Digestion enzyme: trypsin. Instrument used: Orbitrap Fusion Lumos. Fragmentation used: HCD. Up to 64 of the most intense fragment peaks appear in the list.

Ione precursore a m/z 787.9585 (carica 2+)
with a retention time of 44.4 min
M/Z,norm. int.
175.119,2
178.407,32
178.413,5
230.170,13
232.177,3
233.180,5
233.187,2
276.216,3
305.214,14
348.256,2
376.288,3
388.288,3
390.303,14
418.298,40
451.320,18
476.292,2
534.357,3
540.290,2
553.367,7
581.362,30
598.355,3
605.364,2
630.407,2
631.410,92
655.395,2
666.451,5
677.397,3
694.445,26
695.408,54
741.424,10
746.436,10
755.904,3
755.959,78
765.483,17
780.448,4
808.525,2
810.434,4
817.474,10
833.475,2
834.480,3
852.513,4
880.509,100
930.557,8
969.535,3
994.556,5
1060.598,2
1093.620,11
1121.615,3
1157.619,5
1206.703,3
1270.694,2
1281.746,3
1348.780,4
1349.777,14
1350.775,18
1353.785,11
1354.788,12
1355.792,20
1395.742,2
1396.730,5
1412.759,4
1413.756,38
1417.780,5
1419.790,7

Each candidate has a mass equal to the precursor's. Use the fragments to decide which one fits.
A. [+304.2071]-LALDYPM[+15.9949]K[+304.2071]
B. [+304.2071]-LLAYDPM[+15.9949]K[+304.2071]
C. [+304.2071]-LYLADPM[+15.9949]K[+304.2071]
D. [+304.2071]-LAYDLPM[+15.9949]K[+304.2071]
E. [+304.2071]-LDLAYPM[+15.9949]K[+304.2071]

C. Matches (b and y ions) = 6 for A, 8 for B, 11 for C, 6 for D and 6 for E.

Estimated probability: 0.99
Labelled peaks: 451.320 y1+; 598.355 y2+; 695.408 y3+; 810.434 y4+; 994.556 y6+; 1157.619 y7+; 418.298 b1+; 581.362 b2+; 694.445 b3+; 765.483 b4+; 880.509 b5+; 534.357 y2-CH4SO+; 631.410 y3-CH4SO+; 677.397 y3-H2O+; 746.436 y4-CH4SO+; 817.474 y5-CH4SO+; 930.557 y6-CH4SO+; 1093.620 y7-CH4SO+; 1060.598 b7-CH4SO+; 390.303 a1+; 553.367 a2+; 666.451 a3+; 852.513 a5+; 755.959 parent-CH4SO++; 305.214 intact tag